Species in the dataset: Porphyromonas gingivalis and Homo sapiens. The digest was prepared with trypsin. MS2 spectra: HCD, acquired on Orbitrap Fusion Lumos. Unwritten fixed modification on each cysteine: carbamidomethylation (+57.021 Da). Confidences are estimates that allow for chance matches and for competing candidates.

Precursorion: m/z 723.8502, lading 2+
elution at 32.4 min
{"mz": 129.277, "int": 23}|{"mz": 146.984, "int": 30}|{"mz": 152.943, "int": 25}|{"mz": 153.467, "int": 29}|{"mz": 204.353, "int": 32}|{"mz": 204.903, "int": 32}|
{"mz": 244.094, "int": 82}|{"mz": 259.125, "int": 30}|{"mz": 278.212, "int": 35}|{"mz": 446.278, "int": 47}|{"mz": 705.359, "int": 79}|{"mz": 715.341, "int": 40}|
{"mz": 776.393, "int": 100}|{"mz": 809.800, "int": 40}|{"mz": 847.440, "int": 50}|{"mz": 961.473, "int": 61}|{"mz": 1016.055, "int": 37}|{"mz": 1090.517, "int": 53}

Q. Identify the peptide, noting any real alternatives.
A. {"QDLENAASGDATVR": "very high, 99%"}

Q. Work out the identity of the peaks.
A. 244.09 b2, 446.28 y4, 705.36 y7, 715.34 precursor-17^2+, 776.39 y8, 961.47 y10, 1090.52 y11

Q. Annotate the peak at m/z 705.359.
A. It is y7 at m/z 705.359: the last 7 residues (SGDATVR), charge 1+.

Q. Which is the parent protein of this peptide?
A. Regulation of nuclear pre-mRNA domain-containing protein 1B (RPRD1B, Q9NQG5, Homo sapiens), residues 185 to 198.

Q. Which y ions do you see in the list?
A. y4, y7, y8, y10 and y11.